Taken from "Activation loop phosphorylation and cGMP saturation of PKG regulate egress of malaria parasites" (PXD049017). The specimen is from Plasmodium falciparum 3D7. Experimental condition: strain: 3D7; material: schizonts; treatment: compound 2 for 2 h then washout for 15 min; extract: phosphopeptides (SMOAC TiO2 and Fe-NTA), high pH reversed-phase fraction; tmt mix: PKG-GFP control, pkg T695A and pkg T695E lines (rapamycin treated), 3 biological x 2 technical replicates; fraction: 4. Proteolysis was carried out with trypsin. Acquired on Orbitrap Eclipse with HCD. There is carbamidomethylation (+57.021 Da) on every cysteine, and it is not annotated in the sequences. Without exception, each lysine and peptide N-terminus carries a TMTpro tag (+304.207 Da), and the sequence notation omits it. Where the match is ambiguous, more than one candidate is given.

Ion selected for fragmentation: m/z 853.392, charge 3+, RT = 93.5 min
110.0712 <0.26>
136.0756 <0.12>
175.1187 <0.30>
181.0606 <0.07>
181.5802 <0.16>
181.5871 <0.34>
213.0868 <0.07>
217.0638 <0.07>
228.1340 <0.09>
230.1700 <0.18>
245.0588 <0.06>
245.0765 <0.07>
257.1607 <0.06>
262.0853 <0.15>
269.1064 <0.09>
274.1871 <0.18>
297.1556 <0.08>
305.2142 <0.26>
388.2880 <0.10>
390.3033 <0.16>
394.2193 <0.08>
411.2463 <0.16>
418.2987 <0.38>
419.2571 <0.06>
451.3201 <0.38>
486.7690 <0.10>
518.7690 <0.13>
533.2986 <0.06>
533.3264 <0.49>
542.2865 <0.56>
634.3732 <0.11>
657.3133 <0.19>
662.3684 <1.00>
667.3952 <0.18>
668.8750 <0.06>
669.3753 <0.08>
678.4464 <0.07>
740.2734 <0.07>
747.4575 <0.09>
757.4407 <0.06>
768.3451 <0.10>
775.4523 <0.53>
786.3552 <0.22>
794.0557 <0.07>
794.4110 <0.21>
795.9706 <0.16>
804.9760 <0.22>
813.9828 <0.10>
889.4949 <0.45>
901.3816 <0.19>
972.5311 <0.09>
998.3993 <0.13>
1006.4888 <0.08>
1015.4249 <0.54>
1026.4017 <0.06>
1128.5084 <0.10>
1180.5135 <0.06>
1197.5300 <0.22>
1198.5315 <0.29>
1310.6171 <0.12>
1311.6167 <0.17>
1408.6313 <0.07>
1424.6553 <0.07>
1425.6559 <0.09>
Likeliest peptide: IDELNM[Oxidation]NLS[Phospho]INDEDMHVR (confidence 99%)
Modified residues: oxidation on M6 and phosphorylation on S9
Elemental formula: C96[13C]7H170N27[15N]2O40PS2
Explained intensity: 70%
Bond coverage: 14 of 17
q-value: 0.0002
Organism: Plasmodium falciparum
Order not shown by the fragments: M6-S9
Assignments: b3 at 662.37, y4 at 542.29, y8 at 1015.42, b4 at 775.45, b2 at 533.33, b5 at 889.49, b1 at 418.30, y1 at 175.12, y10-H3PO4 isotope at 1198.53, immonium H at 110.07, cleaved tag at 305.21, y6 at 786.36, y10-H3PO4 at 1197.53, y7 at 901.38, y5 at 657.31, y2 at 274.19, y11-H3PO4 isotope at 1311.62, y3 at 411.25, a1 at 390.30, internal-NM[Oxidation] at 262.09, y8-NH3 at 998.40, y11-H3PO4 at 1310.62, a3 at 634.37, y9 at 1128.51, y6-H2O at 768.35, y12-H3PO4 isotope at 1425.66, internal-MH at 269.11, a4 at 747.46, b6-CH4SO at 972.53, internal-LN at 228.13, y3-NH3 at 394.22, internal-DE at 245.08, y12-H3PO4 at 1424.66, b4-H2O at 757.44, y2-NH3 at 257.16